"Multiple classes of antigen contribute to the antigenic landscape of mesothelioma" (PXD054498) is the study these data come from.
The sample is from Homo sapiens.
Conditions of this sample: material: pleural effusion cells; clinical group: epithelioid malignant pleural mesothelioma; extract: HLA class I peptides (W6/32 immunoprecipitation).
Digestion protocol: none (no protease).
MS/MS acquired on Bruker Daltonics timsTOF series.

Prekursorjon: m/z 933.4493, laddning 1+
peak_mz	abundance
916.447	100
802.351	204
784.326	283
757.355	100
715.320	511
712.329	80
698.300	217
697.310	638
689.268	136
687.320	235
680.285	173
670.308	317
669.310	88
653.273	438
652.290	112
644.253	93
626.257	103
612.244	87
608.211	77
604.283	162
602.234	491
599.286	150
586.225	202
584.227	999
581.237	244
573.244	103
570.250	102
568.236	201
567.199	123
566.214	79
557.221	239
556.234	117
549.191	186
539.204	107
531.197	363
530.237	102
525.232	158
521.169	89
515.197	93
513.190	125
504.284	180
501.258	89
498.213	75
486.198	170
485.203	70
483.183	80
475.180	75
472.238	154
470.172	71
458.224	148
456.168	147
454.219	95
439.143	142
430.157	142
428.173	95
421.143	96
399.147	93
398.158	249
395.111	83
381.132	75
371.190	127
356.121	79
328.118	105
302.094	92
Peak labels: y5 (504.284); b3 +GED (302.094); b4 +Q (430.157); b5 +T (531.197); b6 +A (602.234); b7 +L (715.320); b8 +S (802.351); b5-H2O (513.190); b6-H2O (584.227); b7-H2O (697.310); b7-NH3 (698.300); b8-H2O (784.326); a7 (687.320)
Potential peptides:
#1 GEDQTALSL: 99%
Modified residues: none
Elemental formula: C38H64N10O17
Monoisotopic mass: 932.4451 Da
Error: -3.3 ppm
Intensity explained: 40%
Protein: Endoplasmic reticulum membrane sensor NFE2L1 (NFE2L1, Q14494)
Protein positions: 245-253
Organism: Homo sapiens
Observed mass: 932.442 Da
Residues whose order the peaks leave open: G1-D3